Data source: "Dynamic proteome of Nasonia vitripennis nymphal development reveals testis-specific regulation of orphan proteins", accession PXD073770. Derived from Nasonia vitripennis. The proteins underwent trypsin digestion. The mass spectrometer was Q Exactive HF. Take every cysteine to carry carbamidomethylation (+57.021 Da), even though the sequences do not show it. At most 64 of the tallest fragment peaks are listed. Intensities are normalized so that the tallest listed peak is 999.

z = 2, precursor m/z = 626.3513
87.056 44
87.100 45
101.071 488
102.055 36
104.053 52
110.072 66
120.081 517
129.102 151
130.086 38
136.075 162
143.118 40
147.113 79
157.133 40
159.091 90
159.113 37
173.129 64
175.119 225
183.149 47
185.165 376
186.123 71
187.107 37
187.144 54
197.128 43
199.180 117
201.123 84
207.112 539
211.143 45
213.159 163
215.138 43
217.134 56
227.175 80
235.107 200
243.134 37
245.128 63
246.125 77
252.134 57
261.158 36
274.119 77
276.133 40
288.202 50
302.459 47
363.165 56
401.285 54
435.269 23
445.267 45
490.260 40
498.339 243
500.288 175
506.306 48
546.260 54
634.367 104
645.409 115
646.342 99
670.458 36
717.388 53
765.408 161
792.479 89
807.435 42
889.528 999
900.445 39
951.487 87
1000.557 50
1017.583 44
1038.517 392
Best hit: SFQPFFPLLR (prob. 90%)
Modified residues: none | Elemental formula: C63H90N14O13 | Theoretical neutral mass: 1250.6812 Da | Bond coverage: 8 of 9 | Neutral mass: 1250.688 Da | Order taken from the database: S1-F2
Interpreted peaks: 889.53 y7, 207.11 a2, 120.08 Imm-F, 101.07 Imm-Q, 498.34 y4, 175.12 y1, 235.11 b2, 199.18 int(LL-CO), 645.41 y5, 792.48 y6, 227.18 int(LL), 245.13 int(PF), 363.17 b3, 217.13 int(PF-CO), 401.29 y3, 1000.56 y8-NH3, 288.20 y2, 183.15 int(PL-CO), 445.27 y7²⁺, 211.14 int(PL), 1017.58 y8, 276.13 int(FQ)
Probable second peptide in the scan: IVSWMQAFIR, charge 2, m/z 625.84; its peaks: 213.16 b2, 435.27 y3, 506.31 y4, 634.37 y5, 765.41 y6, 951.49 y7, 1038.52 y8